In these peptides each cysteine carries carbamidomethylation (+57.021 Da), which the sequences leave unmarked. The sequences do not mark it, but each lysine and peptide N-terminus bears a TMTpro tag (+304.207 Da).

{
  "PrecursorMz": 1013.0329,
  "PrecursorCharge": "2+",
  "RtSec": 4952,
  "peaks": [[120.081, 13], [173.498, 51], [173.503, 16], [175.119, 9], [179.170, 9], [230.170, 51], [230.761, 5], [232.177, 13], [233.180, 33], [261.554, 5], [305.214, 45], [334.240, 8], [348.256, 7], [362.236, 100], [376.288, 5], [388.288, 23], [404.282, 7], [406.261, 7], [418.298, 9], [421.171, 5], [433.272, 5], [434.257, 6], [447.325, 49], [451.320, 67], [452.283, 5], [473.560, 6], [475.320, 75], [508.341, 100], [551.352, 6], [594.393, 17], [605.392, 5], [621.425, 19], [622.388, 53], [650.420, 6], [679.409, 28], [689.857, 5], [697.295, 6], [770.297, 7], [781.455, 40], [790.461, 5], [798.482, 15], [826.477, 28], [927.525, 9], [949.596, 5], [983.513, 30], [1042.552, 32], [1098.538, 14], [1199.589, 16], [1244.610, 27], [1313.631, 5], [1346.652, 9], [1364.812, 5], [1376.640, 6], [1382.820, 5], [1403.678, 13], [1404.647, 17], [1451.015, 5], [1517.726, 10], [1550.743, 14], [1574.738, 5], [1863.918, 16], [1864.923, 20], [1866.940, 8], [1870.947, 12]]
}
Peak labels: [(451.320, "y1 +K"), (508.341, "y2 +G"), (621.425, "y3 +I"), (781.455, "y4 +C"), (983.513, "y6 +SD"), (1098.538, "y7 +D"), (1199.589, "y8 +T"), (1346.652, "y9 +F"), (1403.678, "y10 +G"), (1550.743, "y11 +F"), (362.236, "b1 +G"), (475.320, "b2 +I"), (622.388, "b3 +F"), (679.409, "b4 +G"), (826.477, "b5 +F"), (927.525, "b6 +T"), (1042.552, "b7 +D"), (1244.610, "b9 +SD"), (1404.647, "b10 +C"), (1517.726, "b11 +I"), (1574.738, "b12 +G"), (334.240, "a1"), (447.325, "a2"), (594.393, "a3"), (798.482, "a5"), (1376.640, "a10"), (421.171, "internal GFTD"), (120.081, "imm F"), (305.214, "intact tag")]
Peptide: GIFGFTDSDCIGK
Reliability: confident
Elemental formula: C78[13C]14H143N17[15N]4O27S | Calculated mass: 2024.0534 Da | Cleavages seen: 11 of 12 | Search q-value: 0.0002 | Protein: Tryptophan--tRNA ligase, cytoplasmic (Wars1, Q6P7B0) | Location: 269-281 | Neutral mass: 2024.051 Da | Order not fixed by the main ion series: S8-D9

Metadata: Sample: Rattus norvegicus. For digestion, trypsin was used. The fragmentation method was HCD, and the measurements were made on Orbitrap Fusion.